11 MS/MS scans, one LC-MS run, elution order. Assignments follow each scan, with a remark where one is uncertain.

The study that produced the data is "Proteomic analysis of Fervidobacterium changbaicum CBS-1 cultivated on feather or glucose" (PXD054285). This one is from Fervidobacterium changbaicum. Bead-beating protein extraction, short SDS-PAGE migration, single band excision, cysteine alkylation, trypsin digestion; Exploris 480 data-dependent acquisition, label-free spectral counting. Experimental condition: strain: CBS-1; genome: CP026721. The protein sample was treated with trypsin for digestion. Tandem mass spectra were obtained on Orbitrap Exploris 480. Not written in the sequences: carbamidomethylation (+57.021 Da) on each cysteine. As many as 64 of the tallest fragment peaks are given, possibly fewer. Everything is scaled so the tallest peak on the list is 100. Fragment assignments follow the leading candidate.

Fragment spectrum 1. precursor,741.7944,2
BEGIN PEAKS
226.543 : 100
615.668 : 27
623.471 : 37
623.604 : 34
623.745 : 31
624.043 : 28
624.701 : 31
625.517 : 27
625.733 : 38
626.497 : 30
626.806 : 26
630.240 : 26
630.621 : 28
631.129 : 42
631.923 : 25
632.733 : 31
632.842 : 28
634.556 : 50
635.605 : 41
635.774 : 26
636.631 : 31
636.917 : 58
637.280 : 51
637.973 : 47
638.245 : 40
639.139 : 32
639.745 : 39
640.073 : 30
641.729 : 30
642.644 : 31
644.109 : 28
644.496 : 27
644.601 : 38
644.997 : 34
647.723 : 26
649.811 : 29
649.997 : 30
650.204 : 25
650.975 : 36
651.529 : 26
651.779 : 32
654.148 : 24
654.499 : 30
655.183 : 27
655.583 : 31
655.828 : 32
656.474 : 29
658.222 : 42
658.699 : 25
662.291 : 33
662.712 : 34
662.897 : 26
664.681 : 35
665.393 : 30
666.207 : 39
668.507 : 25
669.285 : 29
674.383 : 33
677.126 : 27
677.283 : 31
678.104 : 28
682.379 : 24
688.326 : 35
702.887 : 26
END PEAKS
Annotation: no assignments
Leading candidate: unassigned

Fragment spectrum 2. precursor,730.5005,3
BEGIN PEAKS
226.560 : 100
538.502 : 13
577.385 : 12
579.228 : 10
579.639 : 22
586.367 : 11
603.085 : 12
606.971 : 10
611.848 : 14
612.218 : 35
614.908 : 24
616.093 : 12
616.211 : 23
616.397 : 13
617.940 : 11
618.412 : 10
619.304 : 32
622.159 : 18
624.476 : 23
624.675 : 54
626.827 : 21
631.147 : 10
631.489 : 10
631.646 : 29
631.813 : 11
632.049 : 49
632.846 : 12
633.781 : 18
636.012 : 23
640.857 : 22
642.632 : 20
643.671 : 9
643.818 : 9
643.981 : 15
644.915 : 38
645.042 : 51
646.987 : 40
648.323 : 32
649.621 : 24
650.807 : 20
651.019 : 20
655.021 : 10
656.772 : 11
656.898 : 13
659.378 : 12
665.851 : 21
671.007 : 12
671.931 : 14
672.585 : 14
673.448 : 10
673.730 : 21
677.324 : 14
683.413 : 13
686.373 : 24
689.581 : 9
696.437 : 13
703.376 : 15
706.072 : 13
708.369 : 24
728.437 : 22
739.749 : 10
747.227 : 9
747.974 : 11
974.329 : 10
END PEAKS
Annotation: no assignments
Leading candidate: unassigned

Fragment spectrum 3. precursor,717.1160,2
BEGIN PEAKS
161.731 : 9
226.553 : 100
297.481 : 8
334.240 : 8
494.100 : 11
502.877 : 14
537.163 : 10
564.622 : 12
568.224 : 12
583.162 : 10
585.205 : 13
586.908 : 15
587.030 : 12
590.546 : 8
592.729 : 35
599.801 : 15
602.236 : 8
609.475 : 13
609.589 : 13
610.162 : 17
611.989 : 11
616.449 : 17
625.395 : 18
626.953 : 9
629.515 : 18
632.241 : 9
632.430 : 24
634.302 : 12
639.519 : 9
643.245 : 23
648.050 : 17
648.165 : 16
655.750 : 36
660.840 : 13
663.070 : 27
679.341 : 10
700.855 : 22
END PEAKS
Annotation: no assignments
Leading candidate: no peptide assigned

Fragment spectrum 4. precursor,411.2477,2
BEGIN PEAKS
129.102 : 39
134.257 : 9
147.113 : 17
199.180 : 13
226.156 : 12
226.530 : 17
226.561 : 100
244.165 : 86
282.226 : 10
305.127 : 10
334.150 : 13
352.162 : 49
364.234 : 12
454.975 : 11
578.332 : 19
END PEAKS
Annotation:
147.113: y(1) +K
244.165: y(2) +P
364.234: b(3) +LIH
578.332: b(5) +VD
129.102: y(1)-H2O
226.156: y(2)-H2O
199.180: a(2)
352.162: int. HVD
Leading candidate: LIHVDPK (about even)

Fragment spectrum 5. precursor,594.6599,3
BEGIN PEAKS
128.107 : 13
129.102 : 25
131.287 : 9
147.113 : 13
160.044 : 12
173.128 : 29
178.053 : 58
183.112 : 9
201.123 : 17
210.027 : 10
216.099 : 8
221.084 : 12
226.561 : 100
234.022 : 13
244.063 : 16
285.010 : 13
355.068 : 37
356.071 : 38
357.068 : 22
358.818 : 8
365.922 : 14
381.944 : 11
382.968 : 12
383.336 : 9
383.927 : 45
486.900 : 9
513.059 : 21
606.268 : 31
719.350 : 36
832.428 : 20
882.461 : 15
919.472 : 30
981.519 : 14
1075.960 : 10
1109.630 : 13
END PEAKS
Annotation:
147.113: y(1) +K
882.461: y(8)
981.519: y(9) +V
1109.630: y(10) +K
201.123: b(2) +VT
129.102: y(1)-H2O
183.112: b(2)-H2O
173.128: a(2)
Leading candidate: VTTGVSQKVDGYVTTVK (highly likely)
Modifications: none; Elemental formula: C78H132N20O27; Cleavages seen: 5 of 16

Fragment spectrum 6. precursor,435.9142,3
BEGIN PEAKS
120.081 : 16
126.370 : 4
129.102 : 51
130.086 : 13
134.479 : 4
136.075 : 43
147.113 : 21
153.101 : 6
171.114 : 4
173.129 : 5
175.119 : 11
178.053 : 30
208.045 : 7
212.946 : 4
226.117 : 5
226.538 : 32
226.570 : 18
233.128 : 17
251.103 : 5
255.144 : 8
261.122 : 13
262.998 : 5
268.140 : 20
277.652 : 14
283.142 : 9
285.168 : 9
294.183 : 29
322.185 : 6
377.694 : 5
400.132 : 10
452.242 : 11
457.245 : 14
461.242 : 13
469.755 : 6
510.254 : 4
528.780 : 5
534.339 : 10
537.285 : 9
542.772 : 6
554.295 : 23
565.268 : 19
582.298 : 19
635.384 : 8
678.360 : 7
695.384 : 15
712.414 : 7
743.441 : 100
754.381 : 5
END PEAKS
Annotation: no assignments
Leading candidate: not identified

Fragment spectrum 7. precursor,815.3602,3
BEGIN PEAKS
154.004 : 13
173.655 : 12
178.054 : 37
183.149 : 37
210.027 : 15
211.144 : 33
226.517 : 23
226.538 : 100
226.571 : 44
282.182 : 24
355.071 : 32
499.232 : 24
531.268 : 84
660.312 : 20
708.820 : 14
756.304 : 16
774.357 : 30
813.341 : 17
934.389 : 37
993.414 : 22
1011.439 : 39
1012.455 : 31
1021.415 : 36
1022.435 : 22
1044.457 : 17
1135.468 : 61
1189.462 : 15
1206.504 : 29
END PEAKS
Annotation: no assignments
Leading candidate: unknown

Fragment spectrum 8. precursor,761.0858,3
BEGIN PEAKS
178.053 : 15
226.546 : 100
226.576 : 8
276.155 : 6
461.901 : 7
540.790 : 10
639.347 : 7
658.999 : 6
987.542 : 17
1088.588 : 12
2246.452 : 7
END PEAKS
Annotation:
276.155: y(2) +EK
987.542: y(9)
1088.588: y(10) +T
540.790: b(10) 2+
639.347: b(12)-NH3 2+
Leading candidate: KRPPNAVTSELTGEIEVLAEK (about even)

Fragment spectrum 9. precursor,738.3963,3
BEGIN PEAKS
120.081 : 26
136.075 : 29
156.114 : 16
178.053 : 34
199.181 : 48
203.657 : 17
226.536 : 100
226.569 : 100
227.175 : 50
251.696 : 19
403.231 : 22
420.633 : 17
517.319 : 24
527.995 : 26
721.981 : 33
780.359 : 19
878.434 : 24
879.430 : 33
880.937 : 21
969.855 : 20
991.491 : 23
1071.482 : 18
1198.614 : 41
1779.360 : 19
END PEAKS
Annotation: no assignments
Leading candidate: no reliable match

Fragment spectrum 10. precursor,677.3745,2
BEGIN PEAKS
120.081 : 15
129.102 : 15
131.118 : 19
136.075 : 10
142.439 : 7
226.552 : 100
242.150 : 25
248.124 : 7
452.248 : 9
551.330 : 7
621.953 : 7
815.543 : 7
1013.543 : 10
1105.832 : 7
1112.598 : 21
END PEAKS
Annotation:
452.248: y(4)
1013.543: y(9)
1112.598: y(10) +V
242.150: b(2) +IQ
129.102: y(1)-H2O
120.081: imm F
136.075: imm Y
Leading candidate: IQVDAYIVASFK (highly likely)
Modifications: none; Elemental formula: C64H100N14O18; Cleavages seen: 3 of 11

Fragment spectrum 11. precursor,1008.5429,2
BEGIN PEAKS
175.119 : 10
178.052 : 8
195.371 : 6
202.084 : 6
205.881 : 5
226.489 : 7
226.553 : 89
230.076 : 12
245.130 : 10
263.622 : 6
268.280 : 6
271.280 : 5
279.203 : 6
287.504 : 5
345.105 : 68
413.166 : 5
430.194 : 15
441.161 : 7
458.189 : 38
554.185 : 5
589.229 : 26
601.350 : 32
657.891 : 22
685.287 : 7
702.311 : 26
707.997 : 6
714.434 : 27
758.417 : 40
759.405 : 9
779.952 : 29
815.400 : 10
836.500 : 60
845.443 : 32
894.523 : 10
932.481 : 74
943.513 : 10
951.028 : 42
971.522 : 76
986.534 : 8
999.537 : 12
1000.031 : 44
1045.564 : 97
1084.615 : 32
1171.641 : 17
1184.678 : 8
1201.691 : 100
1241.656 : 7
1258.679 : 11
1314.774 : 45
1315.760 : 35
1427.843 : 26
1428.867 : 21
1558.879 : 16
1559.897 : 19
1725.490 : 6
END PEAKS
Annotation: no assignments
Leading candidate: unidentified